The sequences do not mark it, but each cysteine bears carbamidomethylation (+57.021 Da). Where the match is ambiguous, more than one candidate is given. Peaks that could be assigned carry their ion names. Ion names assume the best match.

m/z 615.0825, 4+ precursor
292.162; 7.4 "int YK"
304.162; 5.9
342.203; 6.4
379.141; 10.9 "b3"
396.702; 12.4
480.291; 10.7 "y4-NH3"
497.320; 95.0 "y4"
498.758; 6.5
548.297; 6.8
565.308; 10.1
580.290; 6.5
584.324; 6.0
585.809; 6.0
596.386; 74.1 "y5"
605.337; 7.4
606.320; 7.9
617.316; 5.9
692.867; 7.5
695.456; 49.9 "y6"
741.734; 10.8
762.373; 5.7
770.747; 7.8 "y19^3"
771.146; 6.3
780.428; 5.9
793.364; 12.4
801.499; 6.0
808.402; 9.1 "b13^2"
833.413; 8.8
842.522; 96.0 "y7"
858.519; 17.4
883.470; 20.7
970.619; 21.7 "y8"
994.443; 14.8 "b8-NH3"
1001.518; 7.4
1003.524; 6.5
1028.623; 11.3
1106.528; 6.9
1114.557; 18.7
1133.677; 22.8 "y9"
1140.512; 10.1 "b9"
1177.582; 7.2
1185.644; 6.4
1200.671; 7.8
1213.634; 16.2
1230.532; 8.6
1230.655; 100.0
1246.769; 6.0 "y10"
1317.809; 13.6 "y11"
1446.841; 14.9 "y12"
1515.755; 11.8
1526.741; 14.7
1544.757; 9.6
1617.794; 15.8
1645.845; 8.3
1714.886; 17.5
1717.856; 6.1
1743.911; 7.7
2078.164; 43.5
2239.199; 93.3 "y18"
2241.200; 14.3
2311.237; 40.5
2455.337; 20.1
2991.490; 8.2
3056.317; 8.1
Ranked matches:
#1 FACFERTVEALYKFVVPKPR [0.99]
Modified residues: only the fixed ones
Calculated monoisotopic mass: 2456.3039 Da
Precursor mass error: -1.2 ppm
Share of listed intensity explained: 48%
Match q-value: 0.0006
Protein match: Solute carrier family 25 member 3 (Slc25a3, Q8VEM8)
Residues: 230-249
Organism: Mus musculus
Neutral mass: 2456.301 Da

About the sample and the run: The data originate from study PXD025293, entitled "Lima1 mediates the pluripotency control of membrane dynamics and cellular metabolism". The sample was prepared from Mus musculus. Recorded for this sample: treatment: proximity-dependent biotinylation of Lima1 interactors; extract: anti-biotin antibody enrichment of biotinylated peptides. The proteins underwent trypsin digestion. Instrument = timsTOF Pro. Note that fragments of known charge are reported as if singly charged.